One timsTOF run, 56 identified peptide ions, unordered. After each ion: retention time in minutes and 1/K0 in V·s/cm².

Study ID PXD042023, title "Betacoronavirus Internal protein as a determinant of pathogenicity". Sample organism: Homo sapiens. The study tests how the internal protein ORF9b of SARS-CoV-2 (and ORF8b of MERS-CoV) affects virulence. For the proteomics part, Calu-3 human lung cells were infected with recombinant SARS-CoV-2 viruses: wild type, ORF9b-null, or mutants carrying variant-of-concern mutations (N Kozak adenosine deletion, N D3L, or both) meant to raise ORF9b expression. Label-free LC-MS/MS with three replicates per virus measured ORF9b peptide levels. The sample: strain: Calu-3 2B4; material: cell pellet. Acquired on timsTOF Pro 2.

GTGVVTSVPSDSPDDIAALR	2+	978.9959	39.0	1.142
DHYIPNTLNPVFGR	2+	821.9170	38.8	1.058
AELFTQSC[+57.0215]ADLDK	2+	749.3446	31.6	1.016
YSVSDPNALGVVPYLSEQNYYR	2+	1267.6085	47.2	1.288
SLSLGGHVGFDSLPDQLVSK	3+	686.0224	43.4	0.868
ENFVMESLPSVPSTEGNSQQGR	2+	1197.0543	41.6	1.242
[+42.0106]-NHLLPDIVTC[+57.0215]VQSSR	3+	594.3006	32.8	0.892
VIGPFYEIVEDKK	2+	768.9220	39.1	1.059
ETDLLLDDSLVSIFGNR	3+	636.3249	54.6	0.936
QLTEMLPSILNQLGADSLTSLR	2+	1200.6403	56.2	1.291
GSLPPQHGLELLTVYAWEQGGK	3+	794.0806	46.6	1.049
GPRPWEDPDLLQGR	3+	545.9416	35.1	0.800
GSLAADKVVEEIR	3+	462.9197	30.2	0.773
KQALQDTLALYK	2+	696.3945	29.8	1.003
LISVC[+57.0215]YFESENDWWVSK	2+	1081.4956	50.0	1.207
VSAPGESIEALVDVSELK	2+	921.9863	48.5	1.145
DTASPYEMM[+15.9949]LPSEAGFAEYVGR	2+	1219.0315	48.4	1.280
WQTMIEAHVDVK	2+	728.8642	32.4	1.023
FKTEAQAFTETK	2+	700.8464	19.7	0.947
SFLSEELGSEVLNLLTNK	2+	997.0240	56.7	1.166
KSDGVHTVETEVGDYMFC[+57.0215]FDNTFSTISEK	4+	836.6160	50.1	0.897
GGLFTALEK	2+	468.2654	33.4	0.815
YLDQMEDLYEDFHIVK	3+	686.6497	48.0	0.920
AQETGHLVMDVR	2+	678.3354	21.6	0.980
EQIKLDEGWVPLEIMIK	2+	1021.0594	51.2	1.207
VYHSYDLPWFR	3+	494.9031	40.9	0.779
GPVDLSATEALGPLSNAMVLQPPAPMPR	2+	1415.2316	52.9	1.390
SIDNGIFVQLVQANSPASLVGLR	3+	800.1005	54.0	0.951
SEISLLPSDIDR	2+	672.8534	40.4	0.986
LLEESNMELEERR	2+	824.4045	42.6	1.073
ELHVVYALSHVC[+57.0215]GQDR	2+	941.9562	31.5	1.177
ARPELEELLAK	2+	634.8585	33.1	0.944
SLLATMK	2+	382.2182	23.4	0.742
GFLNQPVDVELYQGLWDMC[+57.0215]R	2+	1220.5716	53.8	1.281
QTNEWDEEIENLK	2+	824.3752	38.7	1.059
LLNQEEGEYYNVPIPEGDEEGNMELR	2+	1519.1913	44.1	1.390
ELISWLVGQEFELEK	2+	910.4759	53.6	1.145
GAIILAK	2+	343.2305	19.9	0.709
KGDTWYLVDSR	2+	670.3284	29.3	0.949
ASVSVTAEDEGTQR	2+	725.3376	17.1	0.965
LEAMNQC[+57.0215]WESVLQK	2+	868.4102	41.2	1.093
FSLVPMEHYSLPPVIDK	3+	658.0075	46.2	0.861
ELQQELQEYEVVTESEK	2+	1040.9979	40.6	1.185
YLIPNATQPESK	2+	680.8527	27.6	0.947
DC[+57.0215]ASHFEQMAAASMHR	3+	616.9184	30.8	0.882
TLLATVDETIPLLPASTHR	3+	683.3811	47.2	0.978
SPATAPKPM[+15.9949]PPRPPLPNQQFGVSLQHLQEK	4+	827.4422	35.6	1.128
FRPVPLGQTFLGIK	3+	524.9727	42.3	0.762
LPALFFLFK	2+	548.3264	54.5	0.881
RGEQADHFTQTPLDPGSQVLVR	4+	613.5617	33.3	0.905
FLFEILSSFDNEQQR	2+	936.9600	53.5	1.124
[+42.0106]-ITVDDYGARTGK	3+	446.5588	29.2	0.762
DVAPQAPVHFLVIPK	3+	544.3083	42.4	0.856
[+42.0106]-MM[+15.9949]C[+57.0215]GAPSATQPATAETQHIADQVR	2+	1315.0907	36.1	1.327
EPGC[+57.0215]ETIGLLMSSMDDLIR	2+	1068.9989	56.1	1.218
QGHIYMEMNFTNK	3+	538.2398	30.0	0.786